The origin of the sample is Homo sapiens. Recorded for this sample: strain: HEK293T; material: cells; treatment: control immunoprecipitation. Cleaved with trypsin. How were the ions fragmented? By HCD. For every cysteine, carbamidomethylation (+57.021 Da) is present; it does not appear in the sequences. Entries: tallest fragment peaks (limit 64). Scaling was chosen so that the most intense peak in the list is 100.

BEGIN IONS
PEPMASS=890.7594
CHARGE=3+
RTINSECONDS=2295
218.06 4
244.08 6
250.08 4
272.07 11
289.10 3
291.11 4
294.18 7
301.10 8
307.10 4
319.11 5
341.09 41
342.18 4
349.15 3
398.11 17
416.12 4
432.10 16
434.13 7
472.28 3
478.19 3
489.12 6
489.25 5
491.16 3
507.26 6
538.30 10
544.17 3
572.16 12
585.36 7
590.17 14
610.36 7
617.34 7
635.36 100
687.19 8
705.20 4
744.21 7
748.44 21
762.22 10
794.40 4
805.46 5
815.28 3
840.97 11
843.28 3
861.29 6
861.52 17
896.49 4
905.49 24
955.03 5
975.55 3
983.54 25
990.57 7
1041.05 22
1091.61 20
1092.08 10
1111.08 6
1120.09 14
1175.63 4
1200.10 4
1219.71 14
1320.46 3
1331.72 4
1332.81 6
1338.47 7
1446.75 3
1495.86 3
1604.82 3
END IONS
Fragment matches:
294.18  y(2) +FK
538.30  y(4) +PF
635.36  y(5) +P
748.44  y(6) +L
861.52  y(7) +I
990.57  y(8) +E
1091.61  y(9) +T
1219.71  y(10) +K
610.36  y(10)^2+
1332.81  y(11) +I
1495.86  y(12) +Y
805.46  y(13)^2+ +N
840.97  y(14)^2+ +A
905.49  y(15)^2+ +E
955.03  y(16)^2+ +V
983.54  y(17)^2+ +G
1041.05  y(18)^2+ +D
1120.09  y(20)^2+ +GT
1200.10  y(21)^2+ +C
272.07  b(2) +(-17.03)-QC
432.10  b(3) +C
489.12  b(4) +G
590.17  b(5) +T
705.20  b(6) +D
762.22  b(7) +G
861.29  b(8) +V
1338.47  b(12)
896.49  y(15)-H2O^2+
1111.08  y(20)-H2O^2+
572.16  b(5)-H2O
687.19  b(6)-H2O
744.21  b(7)-H2O
843.28  b(8)-H2O
1320.46  b(12)-H2O
244.08  a(2)
218.06  internal-CG
301.10  internal-CGT-H2O
319.11  internal-CGT
342.18  internal-PPF
349.15  internal-ANY
434.13  internal-CGTD
472.28  internal-IKTE
478.19  internal-EANY
489.25  internal-PPFF
Best candidate: (-17.03)-QCCGTDGVEANYIKTEILPPFFK, probability 99%
Molecular formula: C120H180N28O37S2 | Error: +2.2 ppm | Bonds covered: 19 of 22 | Protein's organism: Homo sapiens | Precursor neutral mass: 2669.256 Da | Residues the ladder does not order: Q1-C2, P20-F21, F22-K23